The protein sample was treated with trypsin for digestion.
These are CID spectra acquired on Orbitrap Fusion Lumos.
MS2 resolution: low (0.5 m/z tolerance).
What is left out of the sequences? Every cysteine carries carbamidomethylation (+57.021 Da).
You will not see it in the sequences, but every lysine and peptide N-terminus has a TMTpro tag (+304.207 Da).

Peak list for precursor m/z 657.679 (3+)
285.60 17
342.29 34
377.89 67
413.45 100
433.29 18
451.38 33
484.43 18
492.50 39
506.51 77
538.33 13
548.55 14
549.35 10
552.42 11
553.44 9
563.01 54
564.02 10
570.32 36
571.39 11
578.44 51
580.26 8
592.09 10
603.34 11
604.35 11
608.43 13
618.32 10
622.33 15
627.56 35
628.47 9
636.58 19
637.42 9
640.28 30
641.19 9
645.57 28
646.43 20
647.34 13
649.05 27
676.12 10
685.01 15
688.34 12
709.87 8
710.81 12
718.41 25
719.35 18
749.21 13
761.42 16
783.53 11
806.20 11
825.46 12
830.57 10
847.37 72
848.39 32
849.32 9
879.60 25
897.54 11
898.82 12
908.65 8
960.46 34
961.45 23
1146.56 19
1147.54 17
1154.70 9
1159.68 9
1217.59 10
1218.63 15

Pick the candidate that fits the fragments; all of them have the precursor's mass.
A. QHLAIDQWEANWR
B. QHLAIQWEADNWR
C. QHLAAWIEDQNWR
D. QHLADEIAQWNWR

Choice C, QHLAAWIEDQNWR.

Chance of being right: 0.99
Matched peaks:
- 603.34: y4
- 718.41: y5
- 847.37: y6
- 960.46: y7
- 1146.56: y8
- 1217.59: y9
- 433.29: b1
- 570.32: b2
- 342.29: b3++
- 377.89: b4++
- 825.46: b5
- 413.45: b5++
- 506.51: b6++
- 563.01: b7++
- 627.56: b8++
- 685.01: b9++
- 749.21: b10++
- 806.20: b11++
- 618.32: b8-H2O++
- 571.39: b2 isotope
- 848.39: y6 isotope
- 961.45: y7 isotope
- 1147.54: y8 isotope